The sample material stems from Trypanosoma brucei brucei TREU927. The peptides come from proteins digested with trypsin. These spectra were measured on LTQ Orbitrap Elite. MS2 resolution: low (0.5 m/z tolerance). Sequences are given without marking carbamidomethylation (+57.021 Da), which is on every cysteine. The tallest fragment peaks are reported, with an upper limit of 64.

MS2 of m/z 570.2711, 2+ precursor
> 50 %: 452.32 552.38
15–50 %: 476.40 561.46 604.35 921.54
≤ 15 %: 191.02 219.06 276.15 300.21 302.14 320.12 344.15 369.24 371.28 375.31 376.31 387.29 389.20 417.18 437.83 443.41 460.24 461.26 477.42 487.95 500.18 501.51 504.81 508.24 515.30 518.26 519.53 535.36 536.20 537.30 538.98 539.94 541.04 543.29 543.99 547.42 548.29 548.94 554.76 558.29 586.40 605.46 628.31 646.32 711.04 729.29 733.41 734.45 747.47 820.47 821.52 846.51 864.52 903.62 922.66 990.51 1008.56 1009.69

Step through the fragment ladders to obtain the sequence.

Precursor neutral mass is 1138.528 Da (m/z 570.2711, charge state 2+).

y ladder (C-terminus first), start = water + proton (19.018):
y2 276.15: +257.13 = tentatively A + W, or C(+57.02) + P, or E + K/Q, or R + T, order unknown
y3 375.31: +99.16 = V
y4 476.40: +101.09 = T
y5 547.42: +71.02 = A
y6 604.35: +56.93 = G
y7 733.41: +129.06 = E
y8 820.47: +87.06 = S
y9 921.54: +101.07 = T
y10 1008.56: +87.02 = S
Step from the last y ion to MH+: 130.97 = M

b-ion ladder, read starting at the N-terminus, from a single proton (1.007):
b2 219.06: +218.05 = tentatively A + F, or A + M(+15.99), or M + S, order unknown
b ion 536.20: +317.14 = tentatively M + W, order unknown

Result: MSTSEGATV{257.13}, incomplete where a mass is shown.

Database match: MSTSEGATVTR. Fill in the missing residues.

257.13: TR, 257.149 by calculation
The peptide's calculated mass is 1138.529 Da.

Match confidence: 99%
Marked peaks: {"y2": 276.15, "y3": 375.31, "y4": 476.40, "y5": 547.42, "y6": 604.35, "y7": 733.41, "y8": 820.47, "y9": 921.54, "y9^2+": 461.26, "y10": 1008.56, "y10^2+": 504.81, "b2": 219.06, "b5": 536.20, "y6-18": 586.40, "y9-18^2+": 452.32, "b3-18": 302.14, "b4-18": 389.20, "b5-18": 518.26, "b7-18": 646.32, "b9-18": 846.51, "p-18^2+": 561.46, "y3 isotope": 376.31, "y4 isotope": 477.42, "b5 isotope": 537.30, "y6 isotope": 605.46, "y7 isotope": 734.45, "y8 isotope": 821.52, "y9 isotope": 922.66, "y10 isotope": 1009.69}